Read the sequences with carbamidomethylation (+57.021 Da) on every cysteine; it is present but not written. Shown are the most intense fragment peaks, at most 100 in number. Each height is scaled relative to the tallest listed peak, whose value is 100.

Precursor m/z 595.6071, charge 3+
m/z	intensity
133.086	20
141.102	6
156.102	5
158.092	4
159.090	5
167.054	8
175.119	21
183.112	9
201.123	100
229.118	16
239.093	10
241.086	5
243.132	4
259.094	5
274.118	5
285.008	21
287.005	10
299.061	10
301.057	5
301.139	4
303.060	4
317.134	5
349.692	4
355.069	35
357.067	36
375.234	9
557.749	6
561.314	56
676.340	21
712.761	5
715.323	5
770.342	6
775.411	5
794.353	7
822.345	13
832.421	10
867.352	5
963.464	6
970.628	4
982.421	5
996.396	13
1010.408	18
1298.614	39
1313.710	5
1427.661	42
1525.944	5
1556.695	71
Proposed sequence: DLEEALEMGVDWSLR and a sodium ion in place of a proton (+21.982 Da), position not fixed by the fragments (0.90)
Annotation:
y(1)-NH3	158.092
Imm-W	159.090
y(1)	175.119
a(2)	201.123
b(2)	229.118
int(LE)	243.132
int(EE)	259.094
int(WS)	274.118
y(3)	375.234
y(9)²⁺	557.749
y(4)	561.314
y(5)	676.340
y(13)-NH3²⁺	770.342
y(6)	775.411
a(7)	794.353
b(7)	822.345
y(7)	832.421
y(8)	963.464
b(9)	1010.408
y(11)	1298.614
y(12)	1427.661
y(13)	1556.695

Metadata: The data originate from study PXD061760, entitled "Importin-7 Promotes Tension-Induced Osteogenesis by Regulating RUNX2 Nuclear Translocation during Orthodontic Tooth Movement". Taxonomy: Rattus norvegicus. Sample details: material: bone marrow mesenchymal stem cells (lysate); pull-down: anti-IPO7 antibody; extract: immunoprecipitate. Enzymatic digestion was performed using trypsin. Measured on Q Exactive. Note that fragments of known charge are reported as if singly charged.